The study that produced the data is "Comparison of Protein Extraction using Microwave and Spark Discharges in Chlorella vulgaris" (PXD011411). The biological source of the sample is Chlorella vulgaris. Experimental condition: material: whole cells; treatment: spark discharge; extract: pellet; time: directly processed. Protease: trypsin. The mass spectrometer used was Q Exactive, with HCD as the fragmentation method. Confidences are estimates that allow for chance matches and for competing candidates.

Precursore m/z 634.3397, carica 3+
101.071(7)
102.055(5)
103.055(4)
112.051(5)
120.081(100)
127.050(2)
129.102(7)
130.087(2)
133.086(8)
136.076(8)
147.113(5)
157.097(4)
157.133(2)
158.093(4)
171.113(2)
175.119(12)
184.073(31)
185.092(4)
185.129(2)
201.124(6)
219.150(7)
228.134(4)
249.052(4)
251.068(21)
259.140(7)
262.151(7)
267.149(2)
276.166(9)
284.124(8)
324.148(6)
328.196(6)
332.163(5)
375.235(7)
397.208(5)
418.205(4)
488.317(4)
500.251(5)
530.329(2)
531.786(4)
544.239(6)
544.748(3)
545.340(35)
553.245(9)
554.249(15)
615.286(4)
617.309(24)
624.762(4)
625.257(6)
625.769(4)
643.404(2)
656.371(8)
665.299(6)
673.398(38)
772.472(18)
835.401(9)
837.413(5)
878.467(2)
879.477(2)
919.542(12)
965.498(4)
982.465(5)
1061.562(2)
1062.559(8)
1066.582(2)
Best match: LAM[Oxidation]VSM[Oxidation]LGFFVQGIVTR
ID confidence: 0.99
Close rivals: none
Elemental formula: C86H141N21O23S2
Theoretical neutral mass: 1899.9951 Da
Matched intensity: 55%
Bond coverage: 12 of 16
Protein: Chlorophyll a-b binding protein, chloroplastic (D9Q98_001761, A0A9D4Z099)
Residues: 200-216
Organism: Chlorella vulgaris
Stretches of unproven order: L1-A2, V4-M6, L7-G8
Fragment assignments:
101.071(7) "Imm-Q"
102.055(5) "unknown"
103.055(4) "unknown"
112.051(5) "unknown"
120.081(100) "Imm-F"
127.050(2) "unknown"
129.102(7) "unknown"
130.087(2) "unknown"
133.086(8) "unknown"
136.076(8) "unknown"
147.113(5) "unknown"
157.097(4) "unknown"
157.133(2) "a2"
158.093(4) "y1-NH3"
171.113(2) "int LG"
175.119(12) "y1"
184.073(31) "unknown"
185.092(4) "unknown"
185.129(2) "b2"
201.124(6) "int VT"
219.150(7) "unknown"
228.134(4) "int VQ"
249.052(4) "unknown"
251.068(21) "unknown"
259.140(7) "y2-NH3"
262.151(7) "unknown"
267.149(2) "unknown"
276.166(9) "y2"
284.124(8) "unknown"
324.148(6) "unknown"
328.196(6) "y6-H2O 2+"
332.163(5) "b3"
375.235(7) "y3"
397.208(5) "unknown"
418.205(4) "unknown"
488.317(4) "y4"
500.251(5) "b5-H2O"
530.329(2) "unknown"
531.786(4) "unknown"
544.239(6) "unknown"
544.748(3) "unknown"
545.340(35) "y5"
553.245(9) "unknown"
554.249(15) "unknown"
615.286(4) "unknown"
617.309(24) "unknown"
624.762(4) "unknown"
625.257(6) "unknown"
625.769(4) "unknown"
643.404(2) "unknown"
656.371(8) "y6-NH3"
665.299(6) "b6"
673.398(38) "y6"
772.472(18) "y7"
835.401(9) "b8"
837.413(5) "unknown"
878.467(2) "unknown"
879.477(2) "unknown"
919.542(12) "y8"
965.498(4) "unknown"
982.465(5) "b9"
1061.562(2) "unknown"
1062.559(8) "unknown"
1066.582(2) "unknown"